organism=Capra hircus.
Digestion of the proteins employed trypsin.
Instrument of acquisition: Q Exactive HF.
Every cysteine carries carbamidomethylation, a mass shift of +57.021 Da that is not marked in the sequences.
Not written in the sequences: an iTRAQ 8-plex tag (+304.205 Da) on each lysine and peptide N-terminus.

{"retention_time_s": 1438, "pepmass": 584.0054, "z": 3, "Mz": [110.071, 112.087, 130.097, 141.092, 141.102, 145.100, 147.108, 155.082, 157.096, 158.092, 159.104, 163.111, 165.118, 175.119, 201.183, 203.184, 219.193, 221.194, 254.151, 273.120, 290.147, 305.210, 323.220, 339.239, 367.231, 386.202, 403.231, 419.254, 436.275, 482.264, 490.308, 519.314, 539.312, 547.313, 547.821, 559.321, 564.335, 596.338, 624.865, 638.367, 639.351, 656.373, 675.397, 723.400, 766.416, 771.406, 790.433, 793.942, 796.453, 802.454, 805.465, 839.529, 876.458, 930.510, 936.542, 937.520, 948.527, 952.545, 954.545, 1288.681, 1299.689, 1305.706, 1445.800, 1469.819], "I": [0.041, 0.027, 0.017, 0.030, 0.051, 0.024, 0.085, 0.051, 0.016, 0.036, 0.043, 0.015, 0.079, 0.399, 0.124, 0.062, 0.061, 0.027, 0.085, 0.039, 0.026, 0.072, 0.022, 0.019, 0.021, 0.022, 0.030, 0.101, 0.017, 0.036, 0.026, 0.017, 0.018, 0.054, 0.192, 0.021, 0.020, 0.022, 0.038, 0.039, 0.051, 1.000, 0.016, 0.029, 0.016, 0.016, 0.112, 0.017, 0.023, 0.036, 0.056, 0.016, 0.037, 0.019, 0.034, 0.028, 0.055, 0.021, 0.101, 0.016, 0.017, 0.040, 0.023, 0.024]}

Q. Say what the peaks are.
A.
| m/z | ion |
|---|---|
| 112.087 | immonium R-NH3 |
| 155.082 | int. PG |
| 157.096 | int. GV |
| 158.092 | y1-NH3+ |
| 175.119 | y1+ |
| 254.151 | int. PGV |
| 273.120 | y2-NH3+ |
| 290.147 | y2+ |
| 367.231 | int. PGVL |
| 386.202 | y7++ |
| 403.231 | y3+ |
| 419.254 | b1+ |
| 482.264 | int. PGVLD |
| 490.308 | b3++ |
| 519.314 | a2+ |
| 539.312 | b4-NH3++ |
| 547.313 | b2+ |
| 547.821 | b4++ |
| 559.321 | y5+ |
| 624.865 | b6++ |
| 638.367 | y6-H2O+ |
| 639.351 | y6-NH3+ |
| 656.373 | y6+ |
| 771.406 | y7+ |

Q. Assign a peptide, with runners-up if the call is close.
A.
- NQKDPGVLDR (99%)